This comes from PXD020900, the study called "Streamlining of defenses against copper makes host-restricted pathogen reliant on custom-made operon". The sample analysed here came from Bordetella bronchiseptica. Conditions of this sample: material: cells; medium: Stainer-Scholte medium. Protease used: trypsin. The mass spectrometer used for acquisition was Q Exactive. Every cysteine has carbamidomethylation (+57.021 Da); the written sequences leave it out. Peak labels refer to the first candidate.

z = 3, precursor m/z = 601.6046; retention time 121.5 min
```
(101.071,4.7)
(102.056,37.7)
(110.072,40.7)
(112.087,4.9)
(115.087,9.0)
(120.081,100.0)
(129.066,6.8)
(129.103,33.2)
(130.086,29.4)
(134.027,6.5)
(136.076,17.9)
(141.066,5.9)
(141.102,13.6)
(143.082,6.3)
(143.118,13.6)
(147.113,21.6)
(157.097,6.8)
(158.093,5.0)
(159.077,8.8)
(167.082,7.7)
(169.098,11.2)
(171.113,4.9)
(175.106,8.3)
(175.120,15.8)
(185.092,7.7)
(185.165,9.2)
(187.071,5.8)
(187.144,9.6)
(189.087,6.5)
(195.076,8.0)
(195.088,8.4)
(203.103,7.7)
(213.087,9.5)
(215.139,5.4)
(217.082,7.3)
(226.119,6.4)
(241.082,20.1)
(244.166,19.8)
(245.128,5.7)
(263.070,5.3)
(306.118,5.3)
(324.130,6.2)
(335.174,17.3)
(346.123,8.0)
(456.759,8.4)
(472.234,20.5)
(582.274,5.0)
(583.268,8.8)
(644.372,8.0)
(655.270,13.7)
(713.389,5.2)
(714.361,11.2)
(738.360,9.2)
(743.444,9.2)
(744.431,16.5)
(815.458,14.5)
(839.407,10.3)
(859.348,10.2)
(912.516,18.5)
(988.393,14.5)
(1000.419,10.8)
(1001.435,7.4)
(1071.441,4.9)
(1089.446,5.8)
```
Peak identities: 101.07 -> Q immonium, 102.06 -> E immonium, 110.07 -> H immonium, 112.09 -> R-NH3 immonium, 120.08 -> F immonium, 129.10 -> y1-H2O+, 130.09 -> y1-NH3+, 147.11 -> y1+, 159.08 -> internal GE-CO, 187.07 -> internal GE, 187.14 -> internal TL-CO, 195.09 -> internal HG, 213.09 -> a2+, 215.14 -> internal TL, 241.08 -> b2+, 306.12 -> internal EHG-H2O, 324.13 -> internal EHG, 335.17 -> y3+, 472.23 -> y4+, 583.27 -> y5-H2O+, 655.27 -> b5+, 714.36 -> y6+, 988.39 -> b8+, 1071.44 -> b9-H2O+, 1089.45 -> b9+
Likeliest peptide: [Gln->pyro-Glu]-QEEERFGETLEHGMK, probability 99%
PTMs: cyclisation to pyroglutamate on the N-terminus | Chemical formula: C76H115N21O28S | Calculated mass: 1801.7941 Da | Precursor error: -1.2 ppm | Matched intensity: 55% | Bonds covered: 7 of 14 | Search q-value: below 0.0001 | From protein: Alanine--tRNA ligase (alaS, Q7WHL6) | Location: 358-372 | Species: Bordetella bronchiseptica | Measured neutral mass: 1801.792 Da | Order taken from the database: Q1-E2, E3-R5, F6-E8, L10-E11, G13-M14